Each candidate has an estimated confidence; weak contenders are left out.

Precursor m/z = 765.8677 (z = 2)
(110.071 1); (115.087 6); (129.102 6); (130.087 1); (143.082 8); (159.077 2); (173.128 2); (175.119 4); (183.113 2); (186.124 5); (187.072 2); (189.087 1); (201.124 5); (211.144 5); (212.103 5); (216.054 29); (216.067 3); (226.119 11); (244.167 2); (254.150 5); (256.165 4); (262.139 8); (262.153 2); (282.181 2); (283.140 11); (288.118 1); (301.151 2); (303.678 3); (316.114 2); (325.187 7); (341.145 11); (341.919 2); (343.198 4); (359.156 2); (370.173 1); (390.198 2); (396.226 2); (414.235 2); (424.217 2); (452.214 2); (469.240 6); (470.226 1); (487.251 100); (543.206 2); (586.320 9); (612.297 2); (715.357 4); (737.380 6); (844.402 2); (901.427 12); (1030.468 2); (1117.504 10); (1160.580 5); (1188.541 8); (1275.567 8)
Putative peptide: AALSASEGEEVPQDK
P(correct): 99%
Close rivals: none close
Formula: C63H103N17O27; Calculated monoisotopic mass: 1529.7209 Da; Share of listed intensity explained: 72%; Bond coverage: 12 of 14; Source protein: Apoptosis-inducing factor 1, mitochondrial (AIFM1, O95831); Protein's organism: Homo sapiens
Fragment annotation:
(110.071 1) <?>; (115.087 6) <a2>; (129.102 6) <y1-H2O>; (130.087 1) <y1-NH3>; (143.082 8) <b2>; (159.077 2) <SA internal>; (173.128 2) <LS-CO internal>; (175.119 4) <?>; (183.113 2) <LS-H2O internal>; (186.124 5) <?>; (187.072 2) <EG internal>; (189.087 1) <?>; (201.124 5) <LS internal>; (211.144 5) <?>; (212.103 5) <?>; (216.054 29) <?>; (216.067 3) <?>; (226.119 11) <PQ internal>; (244.167 2) <?>; (254.150 5) <?>; (256.165 4) <b3>; (262.139 8) <y2>; (262.153 2) <?>; (282.181 2) <?>; (283.140 11) <?>; (288.118 1) <ASE internal>; (301.151 2) <?>; (303.678 3) <?>; (316.114 2) <EGE internal>; (325.187 7) <b4-H2O>; (341.145 11) <PQD internal>; (341.919 2) <?>; (343.198 4) <b4>; (359.156 2) <?>; (370.173 1) <?>; (390.198 2) <y3>; (396.226 2) <b5-H2O>; (414.235 2) <b5>; (424.217 2) <?>; (452.214 2) <?>; (469.240 6) <y4-H2O>; (470.226 1) <y4-NH3>; (487.251 100) <y4>; (543.206 2) <?>; (586.320 9) <y5>; (612.297 2) <b7-H2O>; (715.357 4) <y6>; (737.380 6) <?>; (844.402 2) <y7>; (901.427 12) <y8>; (1030.468 2) <y9>; (1117.504 10) <y10>; (1160.580 5) <?>; (1188.541 8) <y11>; (1275.567 8) <y12>

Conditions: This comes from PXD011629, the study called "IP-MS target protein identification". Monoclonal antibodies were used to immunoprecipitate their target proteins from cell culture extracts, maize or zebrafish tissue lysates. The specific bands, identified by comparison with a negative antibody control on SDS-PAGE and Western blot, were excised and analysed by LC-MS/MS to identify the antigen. Experimental condition: material: SDS-PAGE gel band of immunoprecipitate; treatment: immunoprecipitation with monoclonal antibody; extract: antibody pull-down, in-gel digest. Digest: trypsin. The data were collected using HCD fragmentation.